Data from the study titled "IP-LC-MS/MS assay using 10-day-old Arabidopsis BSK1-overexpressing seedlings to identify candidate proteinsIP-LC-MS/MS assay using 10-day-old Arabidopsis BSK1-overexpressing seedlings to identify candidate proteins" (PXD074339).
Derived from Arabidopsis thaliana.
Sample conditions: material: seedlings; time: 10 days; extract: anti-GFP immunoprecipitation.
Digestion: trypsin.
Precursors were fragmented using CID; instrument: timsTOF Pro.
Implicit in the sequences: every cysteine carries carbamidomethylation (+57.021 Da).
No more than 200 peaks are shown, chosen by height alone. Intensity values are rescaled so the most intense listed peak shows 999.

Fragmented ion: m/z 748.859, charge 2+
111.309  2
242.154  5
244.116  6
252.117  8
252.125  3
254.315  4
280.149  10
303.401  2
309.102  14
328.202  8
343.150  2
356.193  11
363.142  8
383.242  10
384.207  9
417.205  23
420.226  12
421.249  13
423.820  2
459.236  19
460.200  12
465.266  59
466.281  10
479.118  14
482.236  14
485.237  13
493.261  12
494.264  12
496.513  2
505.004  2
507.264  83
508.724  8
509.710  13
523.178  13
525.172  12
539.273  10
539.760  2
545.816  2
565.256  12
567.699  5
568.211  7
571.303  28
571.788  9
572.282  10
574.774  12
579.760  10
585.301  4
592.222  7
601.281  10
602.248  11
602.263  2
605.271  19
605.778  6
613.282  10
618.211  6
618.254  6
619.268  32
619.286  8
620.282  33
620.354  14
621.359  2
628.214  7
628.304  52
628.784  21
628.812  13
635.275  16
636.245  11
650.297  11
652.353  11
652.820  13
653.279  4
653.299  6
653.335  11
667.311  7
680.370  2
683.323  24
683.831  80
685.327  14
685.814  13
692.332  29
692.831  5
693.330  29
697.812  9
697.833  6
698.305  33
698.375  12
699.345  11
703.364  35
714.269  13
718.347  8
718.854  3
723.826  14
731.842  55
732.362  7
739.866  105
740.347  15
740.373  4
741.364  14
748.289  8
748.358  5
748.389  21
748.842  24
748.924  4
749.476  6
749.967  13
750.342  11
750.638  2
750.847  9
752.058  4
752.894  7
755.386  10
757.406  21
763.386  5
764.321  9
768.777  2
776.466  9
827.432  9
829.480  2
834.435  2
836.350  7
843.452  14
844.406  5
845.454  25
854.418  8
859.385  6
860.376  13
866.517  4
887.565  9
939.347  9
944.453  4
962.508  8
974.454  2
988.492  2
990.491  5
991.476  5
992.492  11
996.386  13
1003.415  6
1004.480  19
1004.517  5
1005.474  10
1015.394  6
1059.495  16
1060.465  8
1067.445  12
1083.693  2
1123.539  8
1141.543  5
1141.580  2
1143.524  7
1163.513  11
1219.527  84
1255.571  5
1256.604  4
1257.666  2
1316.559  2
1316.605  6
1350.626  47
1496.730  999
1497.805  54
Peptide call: IQNHCSHLSCLK, 99%
Elemental formula: C61H101N21O19S2
Explained intensity: 55%
Cleavages seen: 11 of 11
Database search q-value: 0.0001
Measured neutral mass: 1495.703 Da
Fragment annotation: 242.154 b2, 328.202 a3, 356.193 b3, 420.226 y3, 493.261 b4, 507.264 y4, 619.268 b10(2+), 619.286 y10-H2O(2+), 620.354 y5, 621.359 y5 13C, 628.304 y10(2+), 635.275 b5-H2O, 636.245 b5-NH3, 653.279 b5, 667.311 b11-NH3(2+), 683.323 y11-H2O(2+), 692.332 y11(2+), 692.831 y11(2+) 13C, 739.866 precursor-H2O(2+), 740.347 precursor-NH3(2+), 740.373 precursor-H2O(2+) 13C, 757.406 y6, 827.432 y7-NH3, 859.385 b7-H2O, 1004.480 y8, 1005.474 y8 13C, 1059.495 b9-H2O, 1060.465 b9-NH3, 1123.539 y9-H2O, 1141.543 y9, 1219.527 b10-H2O, 1255.571 y10, 1350.626 b11, 1496.730 precursor